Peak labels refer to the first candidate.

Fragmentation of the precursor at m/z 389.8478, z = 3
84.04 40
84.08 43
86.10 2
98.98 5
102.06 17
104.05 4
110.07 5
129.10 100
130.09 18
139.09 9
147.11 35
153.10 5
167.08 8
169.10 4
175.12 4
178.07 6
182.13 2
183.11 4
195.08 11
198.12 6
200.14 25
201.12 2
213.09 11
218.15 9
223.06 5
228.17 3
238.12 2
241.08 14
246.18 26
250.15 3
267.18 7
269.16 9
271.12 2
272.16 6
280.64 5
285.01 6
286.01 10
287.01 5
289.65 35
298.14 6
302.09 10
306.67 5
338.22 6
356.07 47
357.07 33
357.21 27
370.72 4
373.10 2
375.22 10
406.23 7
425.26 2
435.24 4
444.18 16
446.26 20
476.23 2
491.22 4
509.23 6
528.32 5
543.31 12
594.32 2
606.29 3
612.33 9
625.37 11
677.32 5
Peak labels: 147.11 y1+ | 246.18 y2+ | 375.22 y3+ | 446.26 y4+ | 543.31 y5+ | 272.16 y5++ | 129.10 y1-H2O+ | 130.09 y1-NH3+ | 228.17 y2-H2O+ | 357.21 y3-H2O+ | 612.33 y6-H3PO4+ | 306.67 y6-H3PO4++ | 370.72 y7-H3PO4++ | 406.23 y8-H3PO4++ | 241.08 b2-H2O+ | 102.06 a1+ | 298.14 internal PAE | 84.04 E-H2O immonium | 84.08 K-NH3 immonium
Peptide candidates:
- EEAKS[+79.9663]PAEVK (prob. 99%)
Mods: phosphorylation on S5
Elemental formula: C46H79N12O21P
Monoisotopic mass: 1166.5220 Da
Cleavages seen: 5 of 9
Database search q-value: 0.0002
Residues whose order the peaks leave open: E1-S5

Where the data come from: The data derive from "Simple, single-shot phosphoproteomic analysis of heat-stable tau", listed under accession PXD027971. Species listed for the study: Macaca mulatta and Rattus norvegicus. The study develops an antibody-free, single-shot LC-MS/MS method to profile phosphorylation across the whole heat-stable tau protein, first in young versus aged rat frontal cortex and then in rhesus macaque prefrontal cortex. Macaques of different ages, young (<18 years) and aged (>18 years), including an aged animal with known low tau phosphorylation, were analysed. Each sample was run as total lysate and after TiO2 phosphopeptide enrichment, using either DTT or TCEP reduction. Sample conditions: material: dorsolateral prefrontal cortex; time: 7 years of age; age group: young; extract: heat-stable fraction, TiO2 phosphopeptide enrichment. Enzymatic digestion was performed using trypsin. Analysis was carried out on Q Exactive.